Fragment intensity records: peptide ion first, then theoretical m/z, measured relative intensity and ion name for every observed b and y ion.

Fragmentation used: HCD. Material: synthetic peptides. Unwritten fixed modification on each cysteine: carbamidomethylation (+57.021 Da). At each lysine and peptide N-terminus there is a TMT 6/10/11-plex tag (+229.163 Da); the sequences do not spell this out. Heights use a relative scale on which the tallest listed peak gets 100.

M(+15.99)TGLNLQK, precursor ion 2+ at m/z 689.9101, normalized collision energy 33
376.276	86	y1
377.206	27	b1
478.253	9	b2
504.334	48	y2
535.275	5	b3
617.418	32	y3
648.359	11	b4
731.461	39	y4
762.402	18	b5
844.545	11	y5
875.486	14	b6
901.567	100	y6
1002.615	73	y7
1003.544	16	b7

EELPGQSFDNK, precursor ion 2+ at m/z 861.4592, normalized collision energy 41
359.213	48	b1
376.276	14	y1
488.255	100	b2
490.319	33	y2
601.339	23	b3
605.346	7	y3
698.392	2	b4
752.414	4	y4
755.414	3	b5
839.446	6	y5
883.472	3	b6
967.505	1	y6
970.504	1	b7
1024.526	3	y7
1121.579	7	y8

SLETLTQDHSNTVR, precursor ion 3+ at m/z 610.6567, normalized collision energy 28
175.119	42	y1
357.188	67	y6 2+
375.235	8	y3
414.702	25	y7 2+
430.286	8	b2
478.731	17	y8 2+
489.278	25	y4
529.255	58	y9 2+
559.329	50	b3
576.310	83	y5
585.797	8	y10 2+
627.830	33	b9 2+
636.321	17	y11 2+
660.377	100	b4
671.346	17	b10 2+
713.369	67	y6
728.367	8	b11 2+
773.461	67	b5
778.891	17	b12 2+
828.396	75	y7
874.508	33	b6
956.454	33	y8
1057.502	25	y9
1117.594	33	b8

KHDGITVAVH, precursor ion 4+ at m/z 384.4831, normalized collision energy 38
156.077	100	y1
242.167	9	b2 3+
255.145	15	y2
280.509	20	b3 3+
294.218	15	b1 2+
299.517	16	b4 3+
326.182	14	y3
362.747	26	b2 2+
420.261	70	b3 2+
425.251	6	y4
448.771	58	b4 2+
505.313	7	b5 2+
526.298	5	y5
555.837	2	b6 2+
587.428	2	b1

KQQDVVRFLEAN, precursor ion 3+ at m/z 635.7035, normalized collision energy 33
133.061	31	y1
204.098	15	y2
294.218	17	b1 2+
333.140	3	y3
358.247	14	b2 2+
422.276	16	b3 2+
479.790	100	b4 2+
529.324	23	b5 2+
578.858	16	b6 2+
587.428	4	b1
656.909	5	b7 2+
730.443	4	b8 2+
749.394	3	y6
786.985	5	b9 2+
848.462	5	y7
851.506	29	b10 2+
887.025	15	b11 2+
947.531	20	y8
1062.558	7	y9
1190.616	4	y10
1318.675	2	y11